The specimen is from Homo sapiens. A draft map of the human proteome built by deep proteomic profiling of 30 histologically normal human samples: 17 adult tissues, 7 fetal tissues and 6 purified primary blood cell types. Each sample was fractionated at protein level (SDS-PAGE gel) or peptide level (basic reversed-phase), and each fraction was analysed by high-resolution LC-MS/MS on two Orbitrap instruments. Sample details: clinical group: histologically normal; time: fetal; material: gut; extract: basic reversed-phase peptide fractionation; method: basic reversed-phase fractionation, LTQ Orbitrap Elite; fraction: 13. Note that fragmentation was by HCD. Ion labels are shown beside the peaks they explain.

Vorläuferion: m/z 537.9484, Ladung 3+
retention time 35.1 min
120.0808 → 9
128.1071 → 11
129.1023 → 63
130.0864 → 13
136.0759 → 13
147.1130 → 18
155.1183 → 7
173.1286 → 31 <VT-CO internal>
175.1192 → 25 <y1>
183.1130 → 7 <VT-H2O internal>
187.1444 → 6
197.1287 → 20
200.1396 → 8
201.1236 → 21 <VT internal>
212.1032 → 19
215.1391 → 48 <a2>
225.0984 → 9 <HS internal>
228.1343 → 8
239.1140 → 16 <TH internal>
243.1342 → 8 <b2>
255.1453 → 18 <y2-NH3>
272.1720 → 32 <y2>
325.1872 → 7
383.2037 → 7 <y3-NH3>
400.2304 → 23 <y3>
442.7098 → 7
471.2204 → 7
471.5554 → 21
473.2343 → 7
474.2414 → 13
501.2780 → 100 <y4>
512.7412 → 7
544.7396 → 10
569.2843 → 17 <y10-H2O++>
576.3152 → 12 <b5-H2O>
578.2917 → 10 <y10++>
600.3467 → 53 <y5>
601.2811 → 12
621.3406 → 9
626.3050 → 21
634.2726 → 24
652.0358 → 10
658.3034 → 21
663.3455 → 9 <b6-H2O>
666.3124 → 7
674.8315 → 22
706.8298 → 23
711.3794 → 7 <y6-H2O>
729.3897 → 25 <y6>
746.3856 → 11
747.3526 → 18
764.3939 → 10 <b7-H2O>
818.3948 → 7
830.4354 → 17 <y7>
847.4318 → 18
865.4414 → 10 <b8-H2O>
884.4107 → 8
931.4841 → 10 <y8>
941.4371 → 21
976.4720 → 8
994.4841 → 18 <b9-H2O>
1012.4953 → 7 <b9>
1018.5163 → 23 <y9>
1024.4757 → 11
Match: ELLTHSTTEVTQPR
Probability: 99%
Modifications: none; Calculated monoisotopic mass: 1610.8264 Da; Error: -1.9 ppm; Bonds covered: 11 of 13; Organism: Homo sapiens; Precursor neutral mass: 1610.823 Da; Residues whose order the peaks leave open: E1-L2, L3-T4